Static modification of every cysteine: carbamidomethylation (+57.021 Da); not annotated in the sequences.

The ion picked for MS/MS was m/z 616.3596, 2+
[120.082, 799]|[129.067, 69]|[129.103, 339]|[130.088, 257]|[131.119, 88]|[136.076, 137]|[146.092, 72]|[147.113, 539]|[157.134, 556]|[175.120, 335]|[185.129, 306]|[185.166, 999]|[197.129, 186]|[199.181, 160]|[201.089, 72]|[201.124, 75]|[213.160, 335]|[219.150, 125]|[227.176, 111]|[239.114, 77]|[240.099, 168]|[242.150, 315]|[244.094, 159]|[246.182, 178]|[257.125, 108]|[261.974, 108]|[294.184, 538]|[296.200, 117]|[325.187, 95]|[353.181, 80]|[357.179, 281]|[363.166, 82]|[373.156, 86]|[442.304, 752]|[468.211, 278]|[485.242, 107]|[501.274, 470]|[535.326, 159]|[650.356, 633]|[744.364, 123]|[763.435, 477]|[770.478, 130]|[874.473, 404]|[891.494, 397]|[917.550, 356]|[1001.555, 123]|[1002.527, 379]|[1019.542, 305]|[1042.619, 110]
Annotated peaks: 147.113 = y1; 294.184 = y2; 535.326 = y4; 650.356 = y5; 763.435 = y6; 891.494 = y7; 1019.542 = y8; 213.160 = b2; 129.103 = y1-H2O; 130.088 = y1-NH3; 874.473 = y7-NH3; 1001.555 = y8-H2O; 1002.527 = y8-NH3; 501.274 = y8-H2O^2+; 185.166 = a2; 242.150 = int. LQ; 244.094 = int. DQ; 257.125 = int. QQ; 357.179 = int. QID; 120.082 = imm(F)
Likeliest peptide: VLQQIDQIFK, probability 99%
PTMs: none | Chemical formula: C57H94N14O16 | Matched intensity: 61% | Bond coverage: 7 of 9 | Precursor neutral mass: 1230.705 Da

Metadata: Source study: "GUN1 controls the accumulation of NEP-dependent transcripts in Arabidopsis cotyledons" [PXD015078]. The sample was prepared from Arabidopsis thaliana. Recorded for this sample: strain: Col-0; genotype: wild type; material: seedlings (cotyledons); treatment: none (no lincomycin); time: 6 days after sowing; extract: soluble protein fraction. The sample was digested using trypsin. What were the spectra measured on? Q Exactive.